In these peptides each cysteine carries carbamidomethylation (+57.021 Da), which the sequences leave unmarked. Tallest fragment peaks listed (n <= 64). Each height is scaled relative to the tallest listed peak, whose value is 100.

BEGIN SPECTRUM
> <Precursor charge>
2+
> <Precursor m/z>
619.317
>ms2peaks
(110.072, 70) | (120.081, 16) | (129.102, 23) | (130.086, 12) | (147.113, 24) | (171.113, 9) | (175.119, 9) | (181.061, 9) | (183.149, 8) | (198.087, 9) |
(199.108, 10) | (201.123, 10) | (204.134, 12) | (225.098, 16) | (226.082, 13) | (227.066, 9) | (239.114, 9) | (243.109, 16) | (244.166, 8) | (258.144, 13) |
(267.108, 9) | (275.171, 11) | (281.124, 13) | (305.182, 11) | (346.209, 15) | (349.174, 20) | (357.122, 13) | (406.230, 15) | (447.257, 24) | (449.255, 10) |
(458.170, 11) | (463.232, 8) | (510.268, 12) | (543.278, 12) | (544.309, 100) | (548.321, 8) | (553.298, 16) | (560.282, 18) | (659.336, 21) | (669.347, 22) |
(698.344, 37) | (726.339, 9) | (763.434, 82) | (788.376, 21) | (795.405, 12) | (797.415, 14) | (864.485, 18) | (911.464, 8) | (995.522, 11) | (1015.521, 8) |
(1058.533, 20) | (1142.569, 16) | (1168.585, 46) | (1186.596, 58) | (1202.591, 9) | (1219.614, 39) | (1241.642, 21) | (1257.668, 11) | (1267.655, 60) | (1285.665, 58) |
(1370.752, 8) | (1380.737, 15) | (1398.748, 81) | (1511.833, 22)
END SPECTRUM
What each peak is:
120.081,imm. F
129.102,y1-H2O+
130.086,y1-NH3+
147.113,y1+
201.123,y2-NH3+
225.098,b2-H2O+
226.082,b2-NH3+
243.109,b2+
305.182,y3+
357.122,b3-NH3+
406.230,y4+
458.170,b4-NH3+
553.298,y5+
763.434,y7+
864.485,y8+
995.522,y9+
Assignment: QNMTPLFTSAK (very high)
Modified residues: none; Calculated monoisotopic mass: 1236.6173 Da; Intensity explained: 23%; Cleavages seen: 7 of 10; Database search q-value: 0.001

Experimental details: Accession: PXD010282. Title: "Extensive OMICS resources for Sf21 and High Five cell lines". Species listed for the study: Spodoptera frugiperda and Trichoplusia ni. Cleaved with trypsin. Fragment m/z values are singly charged equivalents where a charge could be assigned, and as recorded otherwise.